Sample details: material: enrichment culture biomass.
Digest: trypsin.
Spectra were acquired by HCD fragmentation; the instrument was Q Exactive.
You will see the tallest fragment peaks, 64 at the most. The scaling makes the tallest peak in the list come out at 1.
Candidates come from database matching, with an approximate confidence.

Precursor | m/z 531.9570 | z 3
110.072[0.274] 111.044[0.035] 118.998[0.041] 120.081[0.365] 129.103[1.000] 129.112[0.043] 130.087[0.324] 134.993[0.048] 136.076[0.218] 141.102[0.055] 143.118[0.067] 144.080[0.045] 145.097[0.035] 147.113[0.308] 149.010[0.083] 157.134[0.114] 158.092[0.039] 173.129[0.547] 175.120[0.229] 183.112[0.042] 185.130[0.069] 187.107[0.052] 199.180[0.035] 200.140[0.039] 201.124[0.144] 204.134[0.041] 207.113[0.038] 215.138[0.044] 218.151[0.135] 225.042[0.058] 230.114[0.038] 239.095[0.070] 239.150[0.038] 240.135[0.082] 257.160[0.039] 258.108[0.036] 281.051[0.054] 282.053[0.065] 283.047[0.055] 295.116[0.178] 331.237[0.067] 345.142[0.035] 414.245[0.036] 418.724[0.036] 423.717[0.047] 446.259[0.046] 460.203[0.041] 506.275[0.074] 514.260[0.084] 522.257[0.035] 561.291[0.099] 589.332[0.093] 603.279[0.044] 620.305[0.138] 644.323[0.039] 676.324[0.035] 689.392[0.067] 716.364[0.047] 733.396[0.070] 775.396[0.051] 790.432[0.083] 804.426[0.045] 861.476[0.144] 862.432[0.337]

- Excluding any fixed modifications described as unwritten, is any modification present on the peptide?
  No, nothing to report.

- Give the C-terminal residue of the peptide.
  Lysine, i.e. K.

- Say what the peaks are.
  y1 +K at 147.113 | y2 +A at 218.151 | y3 +I at 331.237 | y4 +D at 446.259 | y5 +D at 561.291 | y6 +K at 689.392 | y7 +T at 790.432 | y8 +A at 861.476 | b2 +KQ at 257.160 | b5 +ESF at 620.305 | b6 +L at 733.396 | b7 +A at 804.426 | y1-H2O at 129.103 | y1-NH3 at 130.087 | y2-H2O at 200.140 | y2-NH3 at 201.124 | b2-H2O at 239.150 | b2-NH3 at 240.135 | b5-NH3 at 603.279 | b6-NH3 at 716.364 | internal QES at 345.142 | internal TKDD at 460.203 | imm(F) at 120.081

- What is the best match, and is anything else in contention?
  KQESFLATKDDIAK, 99%

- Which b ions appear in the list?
  b2, b5, b6 and b7.